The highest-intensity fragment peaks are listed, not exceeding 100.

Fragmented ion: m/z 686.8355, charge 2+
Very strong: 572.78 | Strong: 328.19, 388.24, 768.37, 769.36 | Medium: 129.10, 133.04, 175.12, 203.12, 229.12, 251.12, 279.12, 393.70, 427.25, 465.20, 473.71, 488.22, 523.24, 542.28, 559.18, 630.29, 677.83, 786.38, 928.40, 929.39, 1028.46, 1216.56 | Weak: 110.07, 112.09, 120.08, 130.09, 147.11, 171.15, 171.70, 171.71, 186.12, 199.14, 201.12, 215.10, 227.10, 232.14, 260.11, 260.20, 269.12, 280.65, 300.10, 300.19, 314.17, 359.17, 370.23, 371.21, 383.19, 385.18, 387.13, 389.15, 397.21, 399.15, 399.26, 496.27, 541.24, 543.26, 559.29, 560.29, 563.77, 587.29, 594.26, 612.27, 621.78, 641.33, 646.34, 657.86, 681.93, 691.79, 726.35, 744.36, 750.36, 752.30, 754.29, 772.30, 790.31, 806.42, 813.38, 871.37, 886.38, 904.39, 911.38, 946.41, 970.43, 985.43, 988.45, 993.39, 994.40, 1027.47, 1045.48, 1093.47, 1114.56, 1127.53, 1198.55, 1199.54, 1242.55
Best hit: IDVVC[Carbamidomethyl]PEGDGRR
How sure: confident
Other candidates: -
Formula: C55H93N19O20S
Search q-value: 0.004
Protein: Protease 1 (P15636)
Protein positions: 213-224
Measured neutral mass: 1371.656 Da
Residues whose order the peaks leave open: P6-E7, G8-D9, G10-R11
Labelled peaks: 572.78 -> y10++; 328.19 -> b3; 388.24 -> y3; 769.36 -> y7-NH3; 768.37 -> y7-H2O; 175.12 -> y1; 929.39 -> y8-NH3; 473.71 -> y8++; 229.12 -> b2; 928.40 -> y8-H2O; 630.29 -> y11++; 393.70 -> y7++; 523.24 -> y9++; 1028.46 -> y9-NH3; 677.83 -> precursor-H2O++; 427.25 -> b4; 542.28 -> y5-H2O; 786.38 -> y7; 465.20 -> y8-NH3++; 133.04 -> immonium C(cam); 1027.47 -> y9-H2O; 1198.55 -> b11; 399.26 -> a4; 612.27 -> int PEGDGR; 399.15 -> int PEGD; 560.29 -> y5; 112.09 -> immonium R-NH3; 946.41 -> y8; 587.29 -> b5; 260.11 -> int VC[Carbamidomethyl]; 359.17 -> int VVC[Carbamidomethyl]; 300.19 -> a3; 171.15 -> int VV-CO; 985.43 -> b9; 387.13 -> int C[Carbamidomethyl]PE; 201.12 -> a2; 314.17 -> int DVV; 563.77 -> y10-H2O++; 543.26 -> y5-NH3; 371.21 -> y3-NH3; 1242.55 -> y11-NH3; 199.14 -> int VV; 227.10 -> int PE; 621.78 -> y11-NH3++; 385.18 -> y7-NH3++; 813.38 -> b7; 559.29 -> a5; 370.23 -> y3-H2O; 215.10 -> int DV; 1127.53 -> y10-NH3; 1045.48 -> y9

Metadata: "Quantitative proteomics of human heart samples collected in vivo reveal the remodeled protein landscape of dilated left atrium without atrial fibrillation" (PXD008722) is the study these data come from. This sample is of Homo sapiens origin. Conditions of this sample: material: right atrium biopsy; clinical group: mitral valve regurgitation; fraction: 3. The sample was digested using trypsin. MS instrument: Q Exactive | fragmentation: HCD.